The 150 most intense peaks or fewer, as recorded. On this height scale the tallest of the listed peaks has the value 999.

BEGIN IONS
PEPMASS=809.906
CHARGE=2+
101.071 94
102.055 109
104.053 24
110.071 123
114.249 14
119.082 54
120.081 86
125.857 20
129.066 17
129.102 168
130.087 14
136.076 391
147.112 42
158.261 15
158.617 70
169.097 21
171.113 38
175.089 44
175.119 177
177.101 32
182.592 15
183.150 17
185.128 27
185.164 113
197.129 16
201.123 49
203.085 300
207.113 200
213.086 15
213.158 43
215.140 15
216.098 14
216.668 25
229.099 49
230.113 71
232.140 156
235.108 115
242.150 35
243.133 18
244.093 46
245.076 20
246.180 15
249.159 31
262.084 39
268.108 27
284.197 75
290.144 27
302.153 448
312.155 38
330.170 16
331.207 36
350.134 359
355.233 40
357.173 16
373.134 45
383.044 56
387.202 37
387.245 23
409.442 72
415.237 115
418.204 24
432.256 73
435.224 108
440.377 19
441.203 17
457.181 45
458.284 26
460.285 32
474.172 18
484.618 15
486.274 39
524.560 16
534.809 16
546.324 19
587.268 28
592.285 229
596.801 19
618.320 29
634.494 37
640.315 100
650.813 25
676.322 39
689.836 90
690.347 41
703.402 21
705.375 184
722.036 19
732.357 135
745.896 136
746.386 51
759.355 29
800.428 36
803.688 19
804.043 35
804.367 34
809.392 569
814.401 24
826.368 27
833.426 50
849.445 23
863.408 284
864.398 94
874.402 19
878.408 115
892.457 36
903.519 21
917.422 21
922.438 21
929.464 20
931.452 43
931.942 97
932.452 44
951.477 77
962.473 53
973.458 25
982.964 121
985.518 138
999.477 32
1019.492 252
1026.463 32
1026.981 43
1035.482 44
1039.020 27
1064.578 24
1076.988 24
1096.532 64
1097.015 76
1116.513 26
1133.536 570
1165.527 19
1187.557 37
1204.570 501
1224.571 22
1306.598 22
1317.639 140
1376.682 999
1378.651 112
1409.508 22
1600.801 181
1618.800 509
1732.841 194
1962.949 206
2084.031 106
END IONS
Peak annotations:
175.12 → y1 +R
290.14 → y2 +D
418.20 → y3 +Q
618.32 → y5 +SL
732.36 → y6 +N
863.41 → y7 +M
962.47 → y8 +V
1019.49 → y9 +G
1133.54 → y10 +N
1204.57 → y11 +A
203.09 → b2 +MA
302.15 → b3 +V
415.24 → b4 +L
486.27 → b5 +A
1116.51 → y10-NH3
1187.56 → y11-NH3
650.81 → y12-NH3++
640.32 → b7-NH3
175.09 → a2
387.25 → a4
1618.80 → precursor
284.20 → internal AVL
355.23 → internal AVLA
357.17 → internal LQD
101.07 → imm Q
104.05 → imm M
Putative peptide: MAVLANGVMNSLQDR (confident)
Mods: none; Calculated monoisotopic mass: 1617.7967 Da; Intensity explained: 32%; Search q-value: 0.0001; Organism: Homo sapiens; Neutral mass: 1617.797 Da; Residues whose order the peaks leave open: M1-A2, S11-L12

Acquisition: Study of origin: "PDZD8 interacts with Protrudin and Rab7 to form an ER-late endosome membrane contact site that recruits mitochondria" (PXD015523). The biological material was derived from Homo sapiens. Experimental condition: strain: HCT116; material: cells; treatment: DSP crosslinking; extract: immunoprecipitation, on-bead tryptic digest. The enzyme used for digestion was trypsin. Data acquired on Q Exactive Plus. Multiply charged fragments may be listed at their singly charged m/z, since the data were charge-deconvoluted.